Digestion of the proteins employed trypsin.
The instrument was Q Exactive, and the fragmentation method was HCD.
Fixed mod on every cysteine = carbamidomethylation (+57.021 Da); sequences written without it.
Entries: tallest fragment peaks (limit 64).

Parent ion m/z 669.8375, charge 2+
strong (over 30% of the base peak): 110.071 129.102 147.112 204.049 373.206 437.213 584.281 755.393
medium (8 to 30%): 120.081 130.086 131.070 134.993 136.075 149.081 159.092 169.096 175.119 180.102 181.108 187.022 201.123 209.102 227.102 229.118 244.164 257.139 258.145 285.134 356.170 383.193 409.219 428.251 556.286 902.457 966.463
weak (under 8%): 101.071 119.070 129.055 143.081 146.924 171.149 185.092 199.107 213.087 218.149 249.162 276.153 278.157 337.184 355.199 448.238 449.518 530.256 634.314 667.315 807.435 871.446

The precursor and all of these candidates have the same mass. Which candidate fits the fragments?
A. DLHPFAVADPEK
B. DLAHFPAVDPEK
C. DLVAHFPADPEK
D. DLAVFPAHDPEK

Candidate B: DLAHFPAVDPEK.

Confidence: secure
Interpreted peaks: imm H (110.07), y3 (373.21), y7 (755.39), b4 (437.21), y1 (147.11), y1-H2O (129.10), b5 (584.28), y1-NH3 (130.09), a2 (201.12), y8 (902.46), internal PE (227.10), internal HF (285.13), a5 (556.29), a4 (409.22), internal AH (209.10), imm F (120.08), b2 (229.12), b9 (966.46), internal PAVD (383.19), y2-H2O (258.15), internal PA (169.10), internal AHF (356.17), internal AH-CO (181.11), internal HF-CO (257.14), internal PE-CO (199.11), y2 (276.15), internal DP-CO (185.09), internal DP (213.09), y3-H2O (355.20)